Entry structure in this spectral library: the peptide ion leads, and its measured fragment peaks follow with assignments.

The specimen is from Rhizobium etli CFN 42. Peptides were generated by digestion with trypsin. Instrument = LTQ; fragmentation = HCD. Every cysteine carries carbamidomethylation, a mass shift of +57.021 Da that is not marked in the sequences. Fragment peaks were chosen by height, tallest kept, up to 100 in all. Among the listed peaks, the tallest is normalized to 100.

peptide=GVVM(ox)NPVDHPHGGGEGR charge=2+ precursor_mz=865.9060
1. 110.071/2.1 "imm(H)"
2. 129.103/2.6 "a2"
3. 134.950/1.4
4. 148.940/1.6
5. 148.946/3.8
6. 148.952/1.3
7. 157.098/1.8 "b2"
8. 175.119/14.6 "y1"
9. 178.253/1.9
10. 178.260/24.4
11. 178.282/2.0
12. 211.144/6.1
13. 232.141/12.9 "y2"
14. 246.157/4.5
15. 247.112/3.8 "internal VM(ox)"
16. 256.166/17.6 "b3"
17. 262.086/5.4 "internal M(ox)N"
18. 264.138/2.5
19. 288.205/1.6
20. 311.209/1.7
21. 312.156/4.0 "internal PVD"
22. 339.204/1.8 "b4-CH4SO"
23. 361.156/3.7 "internal VM(ox)N"
24. 361.182/1.2 "y3"
25. 380.288/1.3
26. 403.202/9.4 "b4"
27. 418.177/1.3
28. 418.206/2.5 "y4"
29. 426.200/5.5 "internal NPVD"
30. 436.220/2.0
31. 449.215/2.5 "internal PVDH"
32. 452.715/1.4
33. 453.246/2.4 "b5-CH4SO"
34. 472.223/1.8
35. 475.227/8.3 "y5"
36. 500.219/6.7 "b5-NH3"
37. 509.728/1.8 "y10 2+"
38. 517.246/6.4 "b5"
39. 527.453/1.3
40. 532.248/25.1 "y6"
41. 573.235/1.4
42. 597.270/1.7 "b6-NH3"
43. 598.784/2.1 "y12-H2O 2+"
44. 599.282/4.2
45. 606.781/2.1
46. 607.788/31.1 "y12 2+"
47. 614.302/1.8 "b6"
48. 634.284/1.9
49. 656.300/1.8 "y13-NH3 2+"
50. 664.810/12.2 "y13 2+"
51. 669.308/11.4 "y7"
52. 706.327/11.6 "y14-CH4SO 2+"
53. 721.413/2.4
54. 729.319/1.6 "y14-H2O 2+"
55. 738.328/10.9 "y14 2+"
56. 747.365/2.0
57. 748.352/1.7 "y8-H2O"
58. 749.331/1.6 "y8-NH3"
59. 755.862/8.9 "y15-CH4SO 2+"
60. 756.360/9.1 "y15-CH4SO 2+ 13C"
61. 766.360/100.0 "y8"
62. 787.862/7.6 "y15 2+"
63. 788.359/9.9 "y15 2+ 13C"
64. 799.459/1.5
65. 801.496/19.0
66. 802.398/1.7
67. 803.418/1.5
68. 810.892/1.3
69. 811.378/1.6
70. 816.392/1.3
71. 824.905/5.8
72. 825.398/19.2
73. 828.395/6.5 "b8"
74. 833.815/2.4
75. 833.907/84.5 "prec-CH4SO 2+"
76. 843.384/1.4
77. 847.441/2.3
78. 848.460/4.7
79. 856.900/8.1 "prec-H2O 2+"
80. 857.396/21.1 "prec-NH3 2+"
81. 873.463/1.8
82. 885.411/4.2 "y9-H2O"
83. 886.403/2.3
84. 901.455/13.8 "b9-CH4SO"
85. 903.420/80.7 "y9"
86. 920.436/1.8
87. 937.456/4.6 "a9"
88. 965.451/14.2 "b9"
89. 983.412/4.2
90. 1018.446/21.5 "y10"
91. 1117.517/6.9 "y11"
92. 1127.503/2.0
93. 1135.567/5.0 "b11-CH4SO"
94. 1196.547/4.3
95. 1199.563/2.5 "b11"
96. 1214.568/64.6 "y12"
97. 1328.606/18.8 "y13"
98. 1411.649/7.1 "y14-CH4SO"
99. 1475.651/2.3 "y14"
100. 1476.631/2.2
Confidence: 99%